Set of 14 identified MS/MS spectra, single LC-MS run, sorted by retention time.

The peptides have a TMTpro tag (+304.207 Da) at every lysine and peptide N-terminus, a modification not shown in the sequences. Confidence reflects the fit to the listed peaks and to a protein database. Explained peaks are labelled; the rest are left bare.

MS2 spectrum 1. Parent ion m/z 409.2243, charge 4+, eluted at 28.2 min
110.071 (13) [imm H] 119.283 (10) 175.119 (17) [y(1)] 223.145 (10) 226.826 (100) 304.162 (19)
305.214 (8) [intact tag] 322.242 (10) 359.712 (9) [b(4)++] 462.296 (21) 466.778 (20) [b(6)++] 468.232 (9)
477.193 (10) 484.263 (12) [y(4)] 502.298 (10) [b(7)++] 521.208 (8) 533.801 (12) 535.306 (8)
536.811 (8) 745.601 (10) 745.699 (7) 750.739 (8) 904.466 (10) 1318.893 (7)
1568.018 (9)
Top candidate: RAGEITAM(ox)AHTR
Certainty: strong
Also possible: none in contention
Mods: oxidation on M8; Precursor error: -0.6 ppm; Share of listed intensity explained: 24%; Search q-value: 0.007; Precursor neutral mass: 1632.868 Da

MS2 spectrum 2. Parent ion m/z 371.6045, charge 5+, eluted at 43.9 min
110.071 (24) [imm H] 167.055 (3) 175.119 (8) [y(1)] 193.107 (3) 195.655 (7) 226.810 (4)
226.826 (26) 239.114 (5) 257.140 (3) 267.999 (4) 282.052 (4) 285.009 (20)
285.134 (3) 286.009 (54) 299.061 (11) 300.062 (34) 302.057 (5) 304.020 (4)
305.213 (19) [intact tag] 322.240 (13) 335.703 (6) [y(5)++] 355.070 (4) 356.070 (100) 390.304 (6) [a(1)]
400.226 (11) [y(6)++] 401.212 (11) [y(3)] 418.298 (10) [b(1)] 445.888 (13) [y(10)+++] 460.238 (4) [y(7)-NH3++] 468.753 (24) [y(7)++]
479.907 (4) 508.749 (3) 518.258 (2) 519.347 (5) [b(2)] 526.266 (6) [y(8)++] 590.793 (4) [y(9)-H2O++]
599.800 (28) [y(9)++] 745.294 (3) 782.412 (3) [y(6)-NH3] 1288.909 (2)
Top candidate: ITHFDHERIPER
Certainty: very strong
Also possible: none in contention
Mods: only the fixed ones; Precursor error: -0.4 ppm; Share of listed intensity explained: 36%; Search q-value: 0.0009; Precursor neutral mass: 1852.986 Da

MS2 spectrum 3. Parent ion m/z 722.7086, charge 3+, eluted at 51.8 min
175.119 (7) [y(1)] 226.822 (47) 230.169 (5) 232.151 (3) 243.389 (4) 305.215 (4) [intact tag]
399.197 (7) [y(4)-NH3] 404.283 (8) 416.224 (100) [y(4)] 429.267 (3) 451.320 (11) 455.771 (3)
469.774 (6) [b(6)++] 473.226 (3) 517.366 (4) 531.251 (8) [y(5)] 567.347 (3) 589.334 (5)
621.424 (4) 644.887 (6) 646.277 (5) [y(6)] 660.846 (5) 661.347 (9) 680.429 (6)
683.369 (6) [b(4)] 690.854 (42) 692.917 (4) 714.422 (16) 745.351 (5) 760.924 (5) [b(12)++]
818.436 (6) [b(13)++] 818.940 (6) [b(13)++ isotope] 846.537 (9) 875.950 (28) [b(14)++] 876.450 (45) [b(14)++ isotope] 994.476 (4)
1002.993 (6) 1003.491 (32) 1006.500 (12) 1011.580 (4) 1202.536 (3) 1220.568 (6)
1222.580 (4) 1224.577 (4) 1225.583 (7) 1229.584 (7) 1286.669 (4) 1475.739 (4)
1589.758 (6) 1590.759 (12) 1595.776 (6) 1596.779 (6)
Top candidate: AYSGVRPLVASDDDPSGR
Certainty: strong
Also possible: none in contention
Mods: only the fixed ones; Precursor error: +0.1 ppm; Share of listed intensity explained: 41%; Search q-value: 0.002; Precursor neutral mass: 2165.104 Da

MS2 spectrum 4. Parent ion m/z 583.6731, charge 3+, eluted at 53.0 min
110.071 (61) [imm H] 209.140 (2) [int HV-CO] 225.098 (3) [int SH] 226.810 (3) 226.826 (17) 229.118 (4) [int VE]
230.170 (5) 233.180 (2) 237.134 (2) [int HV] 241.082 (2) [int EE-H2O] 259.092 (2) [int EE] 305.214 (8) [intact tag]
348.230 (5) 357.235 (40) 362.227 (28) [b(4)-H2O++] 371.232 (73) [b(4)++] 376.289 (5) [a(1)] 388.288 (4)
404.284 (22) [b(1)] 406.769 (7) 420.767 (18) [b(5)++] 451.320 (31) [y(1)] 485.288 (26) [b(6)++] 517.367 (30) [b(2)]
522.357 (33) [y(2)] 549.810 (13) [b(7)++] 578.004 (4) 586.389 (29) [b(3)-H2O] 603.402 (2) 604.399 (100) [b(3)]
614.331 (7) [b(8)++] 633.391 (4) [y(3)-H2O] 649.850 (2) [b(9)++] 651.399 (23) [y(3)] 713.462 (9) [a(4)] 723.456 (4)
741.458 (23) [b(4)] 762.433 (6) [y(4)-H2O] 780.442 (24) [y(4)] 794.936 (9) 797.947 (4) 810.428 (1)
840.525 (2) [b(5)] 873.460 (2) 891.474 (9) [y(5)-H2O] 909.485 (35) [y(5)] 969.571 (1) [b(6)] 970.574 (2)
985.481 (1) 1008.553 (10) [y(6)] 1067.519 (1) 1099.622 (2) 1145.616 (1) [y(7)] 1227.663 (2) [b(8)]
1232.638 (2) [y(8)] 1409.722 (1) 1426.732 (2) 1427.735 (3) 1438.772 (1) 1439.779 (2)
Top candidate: VISHVEEEAK
Certainty: very strong
Also possible: none in contention
Mods: only the fixed ones; Precursor error: +0.5 ppm; Share of listed intensity explained: 84%; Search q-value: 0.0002; Precursor neutral mass: 1747.997 Da

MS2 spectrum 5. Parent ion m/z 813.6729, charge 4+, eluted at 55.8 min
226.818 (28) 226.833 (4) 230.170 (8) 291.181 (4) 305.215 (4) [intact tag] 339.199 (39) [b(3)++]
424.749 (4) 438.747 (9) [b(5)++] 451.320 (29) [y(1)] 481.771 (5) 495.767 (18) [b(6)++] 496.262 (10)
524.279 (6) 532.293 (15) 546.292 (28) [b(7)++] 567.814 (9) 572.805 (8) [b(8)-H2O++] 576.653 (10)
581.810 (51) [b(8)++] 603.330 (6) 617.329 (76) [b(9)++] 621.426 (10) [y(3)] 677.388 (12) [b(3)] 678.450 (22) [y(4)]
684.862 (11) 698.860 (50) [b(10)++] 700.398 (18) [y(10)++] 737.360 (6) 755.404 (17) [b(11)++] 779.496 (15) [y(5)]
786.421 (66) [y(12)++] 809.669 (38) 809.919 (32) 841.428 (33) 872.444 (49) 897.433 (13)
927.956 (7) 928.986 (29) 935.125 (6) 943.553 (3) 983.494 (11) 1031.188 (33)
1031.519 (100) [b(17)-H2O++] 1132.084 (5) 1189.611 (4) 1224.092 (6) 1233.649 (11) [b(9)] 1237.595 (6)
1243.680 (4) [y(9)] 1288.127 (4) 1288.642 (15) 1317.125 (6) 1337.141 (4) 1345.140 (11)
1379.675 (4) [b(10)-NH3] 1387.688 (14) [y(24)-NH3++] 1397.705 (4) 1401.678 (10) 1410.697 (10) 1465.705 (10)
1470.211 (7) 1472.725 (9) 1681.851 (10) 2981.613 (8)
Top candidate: RTDAQNTAAYIGNGDRAETYTGGLK
Certainty: strong
Also possible: none in contention
Mods: only the fixed ones; Precursor error: -6.2 ppm; Share of listed intensity explained: 54%; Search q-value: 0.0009; Precursor neutral mass: 3250.662 Da

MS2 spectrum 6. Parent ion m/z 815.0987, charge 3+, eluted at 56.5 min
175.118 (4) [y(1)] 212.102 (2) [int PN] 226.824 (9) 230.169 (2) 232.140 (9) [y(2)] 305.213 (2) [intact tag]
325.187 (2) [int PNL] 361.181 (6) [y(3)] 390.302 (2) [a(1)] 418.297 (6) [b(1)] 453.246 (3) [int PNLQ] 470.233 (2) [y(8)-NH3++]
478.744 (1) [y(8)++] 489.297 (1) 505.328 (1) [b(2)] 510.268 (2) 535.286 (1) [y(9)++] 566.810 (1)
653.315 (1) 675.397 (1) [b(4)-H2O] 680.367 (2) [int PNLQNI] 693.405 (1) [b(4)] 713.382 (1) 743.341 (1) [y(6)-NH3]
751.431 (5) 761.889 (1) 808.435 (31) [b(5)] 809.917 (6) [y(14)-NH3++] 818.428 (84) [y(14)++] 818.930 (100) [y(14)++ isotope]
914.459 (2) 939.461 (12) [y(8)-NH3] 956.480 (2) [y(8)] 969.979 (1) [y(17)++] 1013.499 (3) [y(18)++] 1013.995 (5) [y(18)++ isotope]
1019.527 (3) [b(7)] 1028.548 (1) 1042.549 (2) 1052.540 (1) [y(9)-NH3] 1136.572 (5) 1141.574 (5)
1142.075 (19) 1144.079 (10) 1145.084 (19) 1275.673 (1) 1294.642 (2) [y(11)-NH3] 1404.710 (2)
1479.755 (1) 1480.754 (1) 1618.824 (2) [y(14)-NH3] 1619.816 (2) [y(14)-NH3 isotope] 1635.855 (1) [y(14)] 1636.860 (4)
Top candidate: LSSTDPNLQNIPVRNEEGR
Certainty: very strong
Also possible: none in contention
Mods: only the fixed ones; Precursor error: -1.8 ppm; Share of listed intensity explained: 76%; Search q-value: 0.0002; Precursor neutral mass: 2442.274 Da

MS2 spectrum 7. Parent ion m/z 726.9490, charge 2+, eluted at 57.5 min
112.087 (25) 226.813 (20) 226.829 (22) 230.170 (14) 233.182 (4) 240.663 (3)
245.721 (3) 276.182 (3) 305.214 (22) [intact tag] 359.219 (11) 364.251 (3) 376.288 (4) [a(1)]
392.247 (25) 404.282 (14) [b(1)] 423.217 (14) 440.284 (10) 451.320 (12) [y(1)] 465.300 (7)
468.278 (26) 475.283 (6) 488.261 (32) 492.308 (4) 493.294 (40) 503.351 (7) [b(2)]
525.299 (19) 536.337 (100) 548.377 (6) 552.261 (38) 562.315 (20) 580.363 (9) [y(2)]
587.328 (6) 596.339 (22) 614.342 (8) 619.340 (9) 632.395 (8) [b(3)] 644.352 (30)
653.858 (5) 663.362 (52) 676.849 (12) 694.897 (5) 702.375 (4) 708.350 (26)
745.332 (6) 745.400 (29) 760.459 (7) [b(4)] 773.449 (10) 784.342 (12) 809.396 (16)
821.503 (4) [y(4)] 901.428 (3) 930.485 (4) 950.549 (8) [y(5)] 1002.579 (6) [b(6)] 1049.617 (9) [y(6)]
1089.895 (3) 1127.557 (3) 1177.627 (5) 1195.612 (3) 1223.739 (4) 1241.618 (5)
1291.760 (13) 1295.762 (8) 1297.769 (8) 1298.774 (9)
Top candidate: VVEQIEK
Certainty: strong
Also possible: none in contention
Mods: only the fixed ones; Precursor error: -0.7 ppm; Share of listed intensity explained: 13%; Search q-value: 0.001; Precursor neutral mass: 1451.883 Da

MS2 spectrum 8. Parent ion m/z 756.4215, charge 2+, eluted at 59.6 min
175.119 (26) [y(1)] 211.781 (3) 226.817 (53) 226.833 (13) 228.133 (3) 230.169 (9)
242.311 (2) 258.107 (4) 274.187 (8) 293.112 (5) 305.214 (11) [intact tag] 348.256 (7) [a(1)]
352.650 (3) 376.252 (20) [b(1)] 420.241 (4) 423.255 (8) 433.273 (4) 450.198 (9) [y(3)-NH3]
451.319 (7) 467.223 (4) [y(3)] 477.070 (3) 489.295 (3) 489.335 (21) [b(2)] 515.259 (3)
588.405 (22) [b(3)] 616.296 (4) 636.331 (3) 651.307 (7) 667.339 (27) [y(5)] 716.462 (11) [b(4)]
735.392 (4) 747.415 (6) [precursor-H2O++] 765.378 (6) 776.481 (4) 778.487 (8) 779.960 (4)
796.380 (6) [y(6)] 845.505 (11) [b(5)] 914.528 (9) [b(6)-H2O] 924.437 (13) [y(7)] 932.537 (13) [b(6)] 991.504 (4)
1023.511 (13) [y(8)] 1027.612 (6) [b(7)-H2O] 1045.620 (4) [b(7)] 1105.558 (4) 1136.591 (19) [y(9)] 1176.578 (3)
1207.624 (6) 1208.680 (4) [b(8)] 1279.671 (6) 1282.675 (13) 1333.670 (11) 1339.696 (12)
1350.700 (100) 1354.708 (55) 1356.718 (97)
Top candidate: ALVQESIYER
Certainty: very strong
Also possible: none in contention
Mods: only the fixed ones; Precursor error: -2.1 ppm; Share of listed intensity explained: 35%; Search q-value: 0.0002; Precursor neutral mass: 1510.828 Da

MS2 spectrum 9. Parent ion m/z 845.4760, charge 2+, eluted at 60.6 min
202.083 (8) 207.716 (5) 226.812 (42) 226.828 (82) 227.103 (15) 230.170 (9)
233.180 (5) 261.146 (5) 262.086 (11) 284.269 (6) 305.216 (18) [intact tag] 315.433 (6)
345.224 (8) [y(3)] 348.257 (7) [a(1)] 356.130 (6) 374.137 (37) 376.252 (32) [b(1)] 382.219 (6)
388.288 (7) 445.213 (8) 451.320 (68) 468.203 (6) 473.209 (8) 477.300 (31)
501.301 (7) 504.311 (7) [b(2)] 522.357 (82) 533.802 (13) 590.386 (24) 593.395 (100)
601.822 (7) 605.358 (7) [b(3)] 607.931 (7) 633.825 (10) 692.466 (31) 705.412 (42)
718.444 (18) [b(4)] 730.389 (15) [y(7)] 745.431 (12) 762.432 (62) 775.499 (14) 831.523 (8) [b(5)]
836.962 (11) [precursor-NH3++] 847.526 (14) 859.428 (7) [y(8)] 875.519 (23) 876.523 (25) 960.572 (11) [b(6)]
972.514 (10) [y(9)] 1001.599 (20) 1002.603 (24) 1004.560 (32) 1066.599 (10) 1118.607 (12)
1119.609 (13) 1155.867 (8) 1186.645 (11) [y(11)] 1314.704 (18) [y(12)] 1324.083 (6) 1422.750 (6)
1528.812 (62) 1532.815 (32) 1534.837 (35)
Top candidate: AQTILEAQGEVAR
Certainty: strong
Also possible: none in contention
Mods: only the fixed ones; Precursor error: -0.4 ppm; Share of listed intensity explained: 14%; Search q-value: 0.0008; Precursor neutral mass: 1688.937 Da
Looks chimeric with: ATIDGLENM(ox)NSPEM(ox)VAAK (3+, m/z 844.44): 451.32 (y(1)) | 477.30 (b(2)) | 522.36 (y(2)) | 590.39 (b(3)) | 593.40 (y(3)) | 692.47 (y(4)) | 705.41 (b(4)) | 762.43 (b(5)) | 875.52 (b(6)) | 1004.56 (b(7)) | 1118.61 (b(8))

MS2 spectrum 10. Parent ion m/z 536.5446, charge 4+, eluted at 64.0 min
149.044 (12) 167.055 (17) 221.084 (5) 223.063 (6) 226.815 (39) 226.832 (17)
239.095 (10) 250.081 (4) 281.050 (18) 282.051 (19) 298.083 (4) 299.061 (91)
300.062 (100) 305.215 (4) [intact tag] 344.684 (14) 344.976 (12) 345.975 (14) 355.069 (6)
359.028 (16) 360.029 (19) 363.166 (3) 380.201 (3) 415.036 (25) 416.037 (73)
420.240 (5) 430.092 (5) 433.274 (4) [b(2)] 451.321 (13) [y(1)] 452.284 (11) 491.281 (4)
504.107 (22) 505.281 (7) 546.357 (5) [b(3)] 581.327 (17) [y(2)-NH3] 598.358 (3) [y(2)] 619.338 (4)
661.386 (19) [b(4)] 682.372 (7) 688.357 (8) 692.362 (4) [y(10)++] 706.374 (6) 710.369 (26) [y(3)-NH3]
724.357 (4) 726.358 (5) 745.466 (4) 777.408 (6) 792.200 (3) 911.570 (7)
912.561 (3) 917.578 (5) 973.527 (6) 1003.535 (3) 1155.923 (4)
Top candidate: GALDVGATAINEEM(ox)K
Certainty: strong
Also possible: none in contention
Mods: oxidation on M14; Precursor error: +0.2 ppm; Share of listed intensity explained: 13%; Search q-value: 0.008; Precursor neutral mass: 2142.149 Da

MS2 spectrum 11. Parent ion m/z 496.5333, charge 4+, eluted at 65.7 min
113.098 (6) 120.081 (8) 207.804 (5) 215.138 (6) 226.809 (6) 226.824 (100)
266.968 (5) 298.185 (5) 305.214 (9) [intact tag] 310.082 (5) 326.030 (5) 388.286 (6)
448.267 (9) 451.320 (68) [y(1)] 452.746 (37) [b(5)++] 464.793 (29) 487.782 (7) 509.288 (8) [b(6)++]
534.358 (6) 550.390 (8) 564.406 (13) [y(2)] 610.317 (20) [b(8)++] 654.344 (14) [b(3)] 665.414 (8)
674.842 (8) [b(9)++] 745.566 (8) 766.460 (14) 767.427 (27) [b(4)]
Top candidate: GYEIHISDEALK
Certainty: very strong
Also possible: none in contention
Mods: only the fixed ones; Precursor error: +3.6 ppm; Share of listed intensity explained: 45%; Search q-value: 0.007; Precursor neutral mass: 1982.104 Da

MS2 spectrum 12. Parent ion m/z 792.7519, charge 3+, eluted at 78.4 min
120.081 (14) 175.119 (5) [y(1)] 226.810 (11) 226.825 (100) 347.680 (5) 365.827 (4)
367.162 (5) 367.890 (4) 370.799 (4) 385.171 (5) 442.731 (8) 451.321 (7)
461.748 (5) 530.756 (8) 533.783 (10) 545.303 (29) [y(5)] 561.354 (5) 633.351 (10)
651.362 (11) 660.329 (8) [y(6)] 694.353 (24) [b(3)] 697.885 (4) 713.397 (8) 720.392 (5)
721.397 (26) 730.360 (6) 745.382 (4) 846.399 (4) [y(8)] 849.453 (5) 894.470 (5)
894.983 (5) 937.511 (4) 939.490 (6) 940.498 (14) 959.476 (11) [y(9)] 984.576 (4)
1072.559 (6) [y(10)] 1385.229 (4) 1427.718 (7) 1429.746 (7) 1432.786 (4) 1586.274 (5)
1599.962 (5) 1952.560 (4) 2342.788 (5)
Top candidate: NM(ox)QPGETLLIIADDPATTR
Certainty: strong
Also possible: none in contention
Mods: oxidation on M2; Precursor error: +0.5 ppm; Share of listed intensity explained: 19%; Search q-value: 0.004; Precursor neutral mass: 2375.234 Da

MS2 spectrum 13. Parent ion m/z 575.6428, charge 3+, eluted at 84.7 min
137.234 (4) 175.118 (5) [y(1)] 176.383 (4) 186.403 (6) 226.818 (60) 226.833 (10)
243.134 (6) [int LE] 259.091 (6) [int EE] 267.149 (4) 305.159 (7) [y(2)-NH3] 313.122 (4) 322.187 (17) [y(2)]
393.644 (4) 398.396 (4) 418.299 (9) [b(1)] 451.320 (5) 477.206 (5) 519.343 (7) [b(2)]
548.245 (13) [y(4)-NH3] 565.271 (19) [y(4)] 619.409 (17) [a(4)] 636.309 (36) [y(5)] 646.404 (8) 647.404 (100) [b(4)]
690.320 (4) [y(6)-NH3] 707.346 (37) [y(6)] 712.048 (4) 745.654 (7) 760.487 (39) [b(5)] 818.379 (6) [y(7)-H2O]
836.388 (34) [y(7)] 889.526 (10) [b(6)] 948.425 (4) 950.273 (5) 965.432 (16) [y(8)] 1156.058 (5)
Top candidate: LTGALEEAANEFR
Certainty: very strong
Also possible: none in contention
Mods: only the fixed ones; Precursor error: +0.0 ppm; Share of listed intensity explained: 73%; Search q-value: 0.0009; Precursor neutral mass: 1723.907 Da

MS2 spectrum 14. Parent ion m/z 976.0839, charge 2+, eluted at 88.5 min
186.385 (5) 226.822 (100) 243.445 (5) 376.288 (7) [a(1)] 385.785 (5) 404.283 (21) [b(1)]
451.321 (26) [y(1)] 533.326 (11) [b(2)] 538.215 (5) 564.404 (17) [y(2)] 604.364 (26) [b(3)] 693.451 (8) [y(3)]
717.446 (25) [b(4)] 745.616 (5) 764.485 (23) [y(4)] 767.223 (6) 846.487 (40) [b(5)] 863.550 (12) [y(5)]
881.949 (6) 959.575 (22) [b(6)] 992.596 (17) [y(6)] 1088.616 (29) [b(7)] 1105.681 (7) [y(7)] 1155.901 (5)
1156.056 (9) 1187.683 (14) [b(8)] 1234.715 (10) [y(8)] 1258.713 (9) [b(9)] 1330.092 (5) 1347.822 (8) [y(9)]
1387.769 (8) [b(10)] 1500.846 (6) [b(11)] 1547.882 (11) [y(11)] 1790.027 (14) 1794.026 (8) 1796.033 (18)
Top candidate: VEALEIEVAELK
Certainty: very strong
Also possible: none in contention
Mods: only the fixed ones; Precursor error: -0.1 ppm; Share of listed intensity explained: 64%; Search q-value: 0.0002; Precursor neutral mass: 1950.153 Da

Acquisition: Proteins were digested with trypsin. The instrument in this experiment was Orbitrap Fusion Lumos.